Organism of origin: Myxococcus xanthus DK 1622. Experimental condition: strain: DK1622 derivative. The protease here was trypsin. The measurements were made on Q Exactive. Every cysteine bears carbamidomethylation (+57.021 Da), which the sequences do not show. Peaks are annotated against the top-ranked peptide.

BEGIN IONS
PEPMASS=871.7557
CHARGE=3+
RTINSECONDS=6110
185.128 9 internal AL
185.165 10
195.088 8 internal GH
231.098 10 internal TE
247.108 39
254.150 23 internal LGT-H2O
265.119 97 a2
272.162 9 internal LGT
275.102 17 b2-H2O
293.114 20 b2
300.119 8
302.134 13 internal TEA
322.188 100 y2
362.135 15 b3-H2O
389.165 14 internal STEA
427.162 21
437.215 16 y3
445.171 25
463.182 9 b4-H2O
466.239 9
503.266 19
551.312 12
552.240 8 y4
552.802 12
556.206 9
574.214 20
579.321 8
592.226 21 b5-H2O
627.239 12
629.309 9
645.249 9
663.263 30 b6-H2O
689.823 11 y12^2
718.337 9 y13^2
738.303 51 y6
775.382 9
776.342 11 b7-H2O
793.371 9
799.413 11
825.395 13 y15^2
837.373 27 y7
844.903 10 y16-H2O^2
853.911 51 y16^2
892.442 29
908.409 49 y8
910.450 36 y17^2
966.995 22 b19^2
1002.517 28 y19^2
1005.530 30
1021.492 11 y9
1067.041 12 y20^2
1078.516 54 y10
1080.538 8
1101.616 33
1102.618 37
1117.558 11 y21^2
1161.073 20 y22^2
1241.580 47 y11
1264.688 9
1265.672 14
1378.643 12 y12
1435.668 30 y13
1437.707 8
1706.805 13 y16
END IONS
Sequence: EYSTEALLGTLGHYGIAVGEDDFR
Estimated probability: 99%
PTMs: none
Monoisotopic mass: 2612.2395 Da
Share of listed intensity explained: 69%
Cleavages seen: 19 of 23
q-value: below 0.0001
Protein's organism: Myxococcus xanthus
Neutral mass: 2612.245 Da
Apparently also in the isolation window: KYDTDVAVIVATAYPTVDTAVASLK/3 at m/z 871.14, with 793.37 is b7 | 892.44 is b8 | 1005.53 is b9 | 1101.62 is y11